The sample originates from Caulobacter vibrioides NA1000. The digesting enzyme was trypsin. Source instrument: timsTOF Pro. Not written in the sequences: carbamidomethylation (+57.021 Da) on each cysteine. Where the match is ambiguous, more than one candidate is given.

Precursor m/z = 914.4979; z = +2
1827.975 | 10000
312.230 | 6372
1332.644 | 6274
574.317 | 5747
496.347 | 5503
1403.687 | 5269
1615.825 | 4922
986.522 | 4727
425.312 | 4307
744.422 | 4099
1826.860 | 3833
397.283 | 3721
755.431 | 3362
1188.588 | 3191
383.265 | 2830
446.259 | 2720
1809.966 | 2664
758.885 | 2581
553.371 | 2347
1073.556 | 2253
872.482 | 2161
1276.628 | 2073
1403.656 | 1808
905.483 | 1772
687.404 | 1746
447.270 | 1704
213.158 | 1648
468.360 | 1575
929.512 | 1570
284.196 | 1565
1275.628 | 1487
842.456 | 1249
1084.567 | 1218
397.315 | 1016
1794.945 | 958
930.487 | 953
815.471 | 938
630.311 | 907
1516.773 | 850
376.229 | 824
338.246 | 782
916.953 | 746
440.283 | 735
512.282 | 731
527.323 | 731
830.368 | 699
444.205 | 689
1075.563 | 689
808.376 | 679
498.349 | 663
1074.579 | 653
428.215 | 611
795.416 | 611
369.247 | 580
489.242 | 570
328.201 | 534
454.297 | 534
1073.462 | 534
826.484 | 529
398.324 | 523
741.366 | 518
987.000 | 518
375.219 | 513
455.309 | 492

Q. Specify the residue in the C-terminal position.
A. The residue is lysine (K).

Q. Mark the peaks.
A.
m/z 213.158: b2
m/z 284.196: internal VIA
m/z 312.230: b3
m/z 375.219: y3
m/z 397.283: internal LVIA
m/z 397.315: a4
m/z 425.312: b4
m/z 428.215: internal IQAD
m/z 446.259: y4
m/z 496.347: b5
m/z 553.371: b6
m/z 574.317: y5
m/z 687.404: y6
m/z 744.422: y7
m/z 755.431: b8
m/z 758.885: y17++
m/z 815.471: y8
m/z 842.456: b9
m/z 872.482: y9
m/z 905.483: precursor-H2O++
m/z 929.512: y10
m/z 986.522: y11
m/z 1073.556: y12
m/z 1084.567: b13
m/z 1188.588: y13
m/z 1275.628: y14
m/z 1276.628: y14 13C
m/z 1332.644: y15
m/z 1403.687: y16
m/z 1516.773: y17
m/z 1615.825: y18
m/z 1827.975: precursor

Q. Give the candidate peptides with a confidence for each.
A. VLVIAGSDSGGGAGIQADIK, 99%

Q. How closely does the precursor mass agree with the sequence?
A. Calc. m/z 914.4942, error +4.1 ppm.

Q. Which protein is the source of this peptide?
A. hydroxymethylpyrimidine kinase (CCNA_03331, A0A0H3CC24), residues 9 to 28.